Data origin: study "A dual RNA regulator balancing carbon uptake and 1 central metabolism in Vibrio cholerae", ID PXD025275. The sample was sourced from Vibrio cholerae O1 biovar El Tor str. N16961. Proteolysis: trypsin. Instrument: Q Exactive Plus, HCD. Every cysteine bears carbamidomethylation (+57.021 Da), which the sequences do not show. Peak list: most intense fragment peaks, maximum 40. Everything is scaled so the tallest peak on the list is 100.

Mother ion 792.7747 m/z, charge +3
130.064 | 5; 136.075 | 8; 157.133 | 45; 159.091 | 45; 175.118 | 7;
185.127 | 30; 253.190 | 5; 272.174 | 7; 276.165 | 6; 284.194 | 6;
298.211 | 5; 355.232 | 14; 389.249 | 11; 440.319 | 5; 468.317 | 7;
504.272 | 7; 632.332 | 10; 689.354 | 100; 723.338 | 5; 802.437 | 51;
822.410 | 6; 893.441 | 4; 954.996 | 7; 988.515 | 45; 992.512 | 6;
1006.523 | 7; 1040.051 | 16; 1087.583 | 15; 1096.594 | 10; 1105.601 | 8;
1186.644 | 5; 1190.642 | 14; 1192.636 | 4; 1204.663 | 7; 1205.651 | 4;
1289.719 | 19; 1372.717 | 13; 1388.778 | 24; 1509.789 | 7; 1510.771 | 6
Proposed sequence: AIIGLVQATHGEVVWLGQDLTR, 0.99
PTMs: none; Elemental formula: C107H174N30O31; Matched intensity: 86%; Bond coverage: 16 of 21; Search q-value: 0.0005; Organism: Vibrio cholerae; Order not fixed by the main ion series: A1-I2, V6-T9, G11-E12
Matched peaks:
130.064 | 5 "?"; 136.075 | 8 "?"; 157.133 | 45 "a2"; 159.091 | 45 "W immonium"; 175.118 | 7 "y1";
185.127 | 30 "b2"; 253.190 | 5 "?"; 272.174 | 7 "?"; 276.165 | 6 "y2"; 284.194 | 6 "IIG internal";
298.211 | 5 "b3"; 355.232 | 14 "b4"; 389.249 | 11 "y3"; 440.319 | 5 "a5"; 468.317 | 7 "b5";
504.272 | 7 "y4"; 632.332 | 10 "y5"; 689.354 | 100 "y6"; 723.338 | 5 "?"; 802.437 | 51 "y7";
822.410 | 6 "?"; 893.441 | 4 "?"; 954.996 | 7 "y17^2"; 988.515 | 45 "y8"; 992.512 | 6 "?";
1006.523 | 7 "?"; 1040.051 | 16 "y19^2"; 1087.583 | 15 "y9"; 1096.594 | 10 "y20^2"; 1105.601 | 8 "?";
1186.644 | 5 "y10"; 1190.642 | 14 "b12"; 1192.636 | 4 "?"; 1204.663 | 7 "?"; 1205.651 | 4 "?";
1289.719 | 19 "b13"; 1372.717 | 13 "y12"; 1388.778 | 24 "b14"; 1509.789 | 7 "y13"; 1510.771 | 6 "?"